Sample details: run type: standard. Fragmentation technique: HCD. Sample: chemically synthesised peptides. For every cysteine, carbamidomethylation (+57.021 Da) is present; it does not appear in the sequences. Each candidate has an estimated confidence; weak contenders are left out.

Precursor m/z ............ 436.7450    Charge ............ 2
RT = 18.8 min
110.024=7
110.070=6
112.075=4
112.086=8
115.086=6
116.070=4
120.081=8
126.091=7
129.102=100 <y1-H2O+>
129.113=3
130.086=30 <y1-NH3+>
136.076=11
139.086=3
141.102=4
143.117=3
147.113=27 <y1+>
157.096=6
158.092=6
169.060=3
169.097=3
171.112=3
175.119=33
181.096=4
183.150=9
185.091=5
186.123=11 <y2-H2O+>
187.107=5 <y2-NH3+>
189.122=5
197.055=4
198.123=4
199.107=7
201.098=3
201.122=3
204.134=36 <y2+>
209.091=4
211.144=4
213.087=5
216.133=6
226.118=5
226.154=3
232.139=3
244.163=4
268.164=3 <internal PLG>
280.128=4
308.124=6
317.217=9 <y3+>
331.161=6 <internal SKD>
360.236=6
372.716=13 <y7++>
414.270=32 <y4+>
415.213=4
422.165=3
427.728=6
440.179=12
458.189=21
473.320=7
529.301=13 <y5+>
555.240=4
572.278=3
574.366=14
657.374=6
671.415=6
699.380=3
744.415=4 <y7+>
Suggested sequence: QSKDPLGK
Confidence: 0.99
Close rivals: none
Theoretical neutral mass: 871.4763 Da; Mass error: -1.0 ppm; Share of listed intensity explained: 48%; Bond coverage: 6 of 7; Measured neutral mass: 871.475 Da; Order not shown by the fragments: S2-K3